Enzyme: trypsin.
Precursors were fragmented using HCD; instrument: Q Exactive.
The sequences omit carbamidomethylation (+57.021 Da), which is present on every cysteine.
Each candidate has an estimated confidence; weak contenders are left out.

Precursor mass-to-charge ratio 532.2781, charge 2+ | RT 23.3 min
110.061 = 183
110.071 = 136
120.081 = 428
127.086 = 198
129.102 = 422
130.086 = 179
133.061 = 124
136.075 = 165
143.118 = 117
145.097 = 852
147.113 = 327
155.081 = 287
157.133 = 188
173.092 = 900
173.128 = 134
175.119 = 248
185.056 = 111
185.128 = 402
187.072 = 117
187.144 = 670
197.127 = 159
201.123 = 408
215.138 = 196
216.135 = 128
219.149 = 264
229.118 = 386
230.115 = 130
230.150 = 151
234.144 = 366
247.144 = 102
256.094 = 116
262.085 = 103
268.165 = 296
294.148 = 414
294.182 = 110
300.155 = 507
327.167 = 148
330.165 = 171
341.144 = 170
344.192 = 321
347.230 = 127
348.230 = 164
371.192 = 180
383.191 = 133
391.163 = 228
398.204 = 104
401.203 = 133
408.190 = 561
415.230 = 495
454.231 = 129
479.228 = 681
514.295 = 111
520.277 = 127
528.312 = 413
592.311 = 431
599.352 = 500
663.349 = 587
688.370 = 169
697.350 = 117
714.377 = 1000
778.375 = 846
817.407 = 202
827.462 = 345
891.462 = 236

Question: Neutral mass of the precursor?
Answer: M = (m/z − 1.00728) × 2 = 1062.542 Da.

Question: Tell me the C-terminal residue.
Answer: K (lysine).

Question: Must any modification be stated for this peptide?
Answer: Yes. On the peptide: oxidation on M9.

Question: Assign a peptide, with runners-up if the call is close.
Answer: {"ATIDALANM[Oxidation]K": 0.99}

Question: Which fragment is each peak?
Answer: 714.377: y7-CH4SO+ | 173.092: b2+ | 145.097: a2+ | 778.375: y7+ | 479.228: y4+ | 663.349: y6+ | 408.190: y3+ | 300.155: internal IDA | 599.352: y6-CH4SO+ | 415.230: y4-CH4SO+ | 592.311: y5+ | 129.102: y1-H2O+ | 294.148: y2+ | 528.312: y5-CH4SO+ | 827.462: y8-CH4SO+ | 147.113: y1+ | 344.192: y3-CH4SO+ | 268.165: b3-H2O+ | 155.081: b2-H2O+ | 891.462: y8+ | 391.163: y3-NH3+ | 371.192: internal DALA | 130.086: y1-NH3+ | 330.165: internal TID | 230.150: y2-CH4SO+ | 401.203: b4+ | 383.191: b4-H2O+ | 454.231: b5-H2O+